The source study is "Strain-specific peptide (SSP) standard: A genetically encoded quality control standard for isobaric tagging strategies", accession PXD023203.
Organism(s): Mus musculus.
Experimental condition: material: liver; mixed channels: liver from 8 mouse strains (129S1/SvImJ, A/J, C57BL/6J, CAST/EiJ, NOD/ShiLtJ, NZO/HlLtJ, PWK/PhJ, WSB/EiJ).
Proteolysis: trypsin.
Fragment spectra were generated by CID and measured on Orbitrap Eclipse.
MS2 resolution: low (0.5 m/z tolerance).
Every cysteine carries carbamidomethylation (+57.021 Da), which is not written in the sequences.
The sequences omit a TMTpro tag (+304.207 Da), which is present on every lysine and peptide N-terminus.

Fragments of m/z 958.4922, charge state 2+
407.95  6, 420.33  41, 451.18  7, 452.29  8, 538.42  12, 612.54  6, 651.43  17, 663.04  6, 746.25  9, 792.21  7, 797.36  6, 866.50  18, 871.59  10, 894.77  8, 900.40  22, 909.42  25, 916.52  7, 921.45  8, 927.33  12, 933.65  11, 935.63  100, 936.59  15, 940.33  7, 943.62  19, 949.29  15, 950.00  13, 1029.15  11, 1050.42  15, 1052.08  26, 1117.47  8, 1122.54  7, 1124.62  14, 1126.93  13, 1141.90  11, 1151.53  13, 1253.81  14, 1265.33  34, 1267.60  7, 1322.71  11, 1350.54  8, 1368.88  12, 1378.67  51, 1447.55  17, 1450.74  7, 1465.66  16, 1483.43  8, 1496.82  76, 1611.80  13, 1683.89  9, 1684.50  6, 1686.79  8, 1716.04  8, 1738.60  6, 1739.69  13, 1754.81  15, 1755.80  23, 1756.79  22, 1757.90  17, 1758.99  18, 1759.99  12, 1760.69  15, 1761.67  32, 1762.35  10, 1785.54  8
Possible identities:
* DGAS[+27.9949]EEETNLSK | 90%
Theoretical neutral mass: 1914.9668 Da
Protein match: Carboxylesterase 1D (Ces1d, Q8VCT4)
Position in protein: 481-492
Protein's organism: Mus musculus
Observed mass: 1914.970 Da
Peak assignments: 420.33 [b1], 451.18 [y1], 538.42 [y2], 651.43 [y3], 866.50 [y5], 921.45 [b6], 949.29 [precursor-H2O++], 1050.42 [b7], 1124.62 [y7], 1151.53 [b8], 1253.81 [y8], 1368.88 [y9], 1378.67 [b10], 1465.66 [b11], 1496.82 [y11]